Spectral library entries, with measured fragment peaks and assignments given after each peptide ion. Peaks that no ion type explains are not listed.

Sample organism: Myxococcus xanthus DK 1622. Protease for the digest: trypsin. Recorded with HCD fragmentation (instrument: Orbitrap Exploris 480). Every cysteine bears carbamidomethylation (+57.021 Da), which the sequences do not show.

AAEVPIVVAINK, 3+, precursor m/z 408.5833
	261.157,79 "y2"
	272.126,60 "b3"
	310.212,20 "int. VPI"
	371.193,54 "b4"
	374.242,27 "y3"
	427.279,22 "y8++"
	445.277,95 "y4"
	468.245,55 "b5"
	544.347,100 "y5"
	581.329,36 "b6"
	643.421,52 "y6"
Est. probability: 99%

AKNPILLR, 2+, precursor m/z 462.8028
	288.204,4 "y2"
	296.172,4 "b3-H2O"
	297.155,6 "b3-NH3"
	306.216,6 "y5++"
	314.182,25 "b3"
	401.289,5 "y3"
	427.283,8 "y7++"
	514.370,5 "y4"
	611.424,100 "y5"
	725.468,98 "y6"
Est. probability: 99%

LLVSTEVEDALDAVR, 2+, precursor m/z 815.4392
	274.187,4 "y2"
	282.179,3 "int. LVS-H2O"
	300.118,6 "int. STE-H2O"
	300.190,4 "int. LVS"
	318.128,5 "int. STE"
	326.243,20 "b3"
	345.223,20 "y3"
	371.191,3 "int. ALDA"
	395.263,4 "b4-H2O"
	413.274,6 "b4"
	417.197,10 "int. VSTE"
	460.252,16 "y4"
	496.311,5 "b5-H2O"
	573.335,13 "y5"
	600.295,7 "y11-H2O++"
	625.355,6 "b6-H2O"
	643.372,8 "b6"
	644.374,28 "y6"
	759.398,35 "y7"
	806.431,4 "p-H2O++"
	870.422,4 "y8-H2O"
	888.441,67 "y8"
	987.511,69 "y9"
	1098.542,5 "y10-H2O"
	1116.553,43 "y10"
	1217.602,40 "y11"
	1286.628,9 "y12-H2O"
	1304.633,100 "y12"
	1403.703,42 "y13"
Est. probability: 99%

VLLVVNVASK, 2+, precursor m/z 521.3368
	285.155,1 "int. NVA"
	305.182,9 "y3"
	309.187,2 "y6++"
	312.229,2 "int. LVV"
	313.188,6 "int. VVN"
	326.244,21 "b3"
	384.223,2 "int. VNVA"
	397.316,3 "a4"
	404.251,6 "y4"
	412.256,3 "int. VVNV"
	415.259,3 "y8++"
	425.310,2 "b4"
	426.272,5 "int. LVVN"
	501.265,2 "y5-NH3"
	518.293,13 "y5"
	599.354,1 "y6-H2O"
	600.331,1 "y6-NH3"
	617.362,58 "y6"
	698.422,1 "y7-H2O"
	716.431,60 "y7"
	811.506,2 "y8-H2O"
	812.496,1 "y8-NH3"
	829.514,100 "y8"
	942.600,10 "y9"
Est. probability: 99%